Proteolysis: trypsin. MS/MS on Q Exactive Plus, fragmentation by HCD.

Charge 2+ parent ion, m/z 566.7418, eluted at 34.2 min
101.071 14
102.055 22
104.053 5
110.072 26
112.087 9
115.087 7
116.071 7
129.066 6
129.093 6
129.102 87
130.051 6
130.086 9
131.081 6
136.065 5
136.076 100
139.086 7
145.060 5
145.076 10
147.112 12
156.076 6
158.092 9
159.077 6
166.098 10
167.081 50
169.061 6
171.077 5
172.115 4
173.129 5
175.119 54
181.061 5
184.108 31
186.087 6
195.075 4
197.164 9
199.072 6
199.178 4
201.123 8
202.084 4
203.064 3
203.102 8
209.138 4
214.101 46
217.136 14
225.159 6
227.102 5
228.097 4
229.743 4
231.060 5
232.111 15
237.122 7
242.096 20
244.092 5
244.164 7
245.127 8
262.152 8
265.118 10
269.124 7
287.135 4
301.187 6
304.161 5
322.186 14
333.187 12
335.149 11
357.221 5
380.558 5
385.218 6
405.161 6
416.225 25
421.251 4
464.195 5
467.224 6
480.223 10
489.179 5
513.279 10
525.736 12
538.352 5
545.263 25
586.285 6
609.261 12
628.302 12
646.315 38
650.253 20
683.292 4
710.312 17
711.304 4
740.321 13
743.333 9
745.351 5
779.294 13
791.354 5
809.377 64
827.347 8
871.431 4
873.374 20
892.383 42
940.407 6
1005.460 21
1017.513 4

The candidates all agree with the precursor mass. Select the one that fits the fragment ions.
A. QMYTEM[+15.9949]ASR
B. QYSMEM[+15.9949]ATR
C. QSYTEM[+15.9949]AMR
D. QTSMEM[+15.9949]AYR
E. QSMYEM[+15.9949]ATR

Answer: A, QMYTEM[+15.9949]ASR. Matching b and y ions: 7 for A, 1 for B, 2 for C, 1 for D and 1 for E.

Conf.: near certain, 99%
Matched peaks: y1 +R = 175.119 | y2 +S = 262.152 | y3 +A = 333.187 | y4 +M[+15.9949] = 480.223 | y5 +E = 609.261 | y6 +T = 710.312 | y7 +Y = 873.374 | y1-NH3 = 158.092 | y4-CH4SO = 416.225 | y5-CH4SO = 545.263 | y6-CH4SO = 646.315 | y7-CH4SO = 809.377 | b2-H2O = 242.096 | b3-H2O = 405.161 | a1 = 101.071 | a2 = 232.111 | Imm-E = 102.055 | Imm-M = 104.053 | Imm-R-NH3 = 112.087 | Imm-Y = 136.076